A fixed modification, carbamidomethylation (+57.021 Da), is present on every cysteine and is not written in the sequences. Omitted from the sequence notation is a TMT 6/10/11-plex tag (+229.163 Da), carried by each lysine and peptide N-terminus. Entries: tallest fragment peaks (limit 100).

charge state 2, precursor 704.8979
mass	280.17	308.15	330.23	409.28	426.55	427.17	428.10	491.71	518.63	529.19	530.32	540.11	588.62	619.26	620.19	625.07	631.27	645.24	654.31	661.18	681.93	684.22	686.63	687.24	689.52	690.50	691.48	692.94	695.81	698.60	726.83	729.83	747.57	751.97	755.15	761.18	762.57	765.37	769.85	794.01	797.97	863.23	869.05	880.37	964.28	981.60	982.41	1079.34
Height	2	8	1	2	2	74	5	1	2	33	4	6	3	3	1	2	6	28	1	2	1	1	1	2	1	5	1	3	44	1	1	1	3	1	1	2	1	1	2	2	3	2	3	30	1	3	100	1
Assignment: DAIPENLPPLT (0.99)
Modifications: only the fixed ones
Calculated mass: 1407.7812 Da
Intensity explained: 80%
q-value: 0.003
Organism: Bos taurus
Precursor neutral mass: 1407.781 Da
Order not shown by the fragments: D1-I3, P4-N6, P8-L10
Matched peaks: 427.17 [y4]; 428.10 [y4 isotope]; 529.19 [b3]; 530.32 [b3 isotope]; 540.11 [y5]; 645.24 [b10 2+]; 695.81 [precursor-H2O 2+]; 880.37 [y8]; 982.41 [b7]

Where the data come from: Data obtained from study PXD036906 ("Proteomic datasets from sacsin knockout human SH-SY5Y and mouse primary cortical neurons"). Source species: Mus musculus. Enzyme: trypsin. Tandem mass spectra were obtained by CID. Fragment tolerance: 0.5 m/z.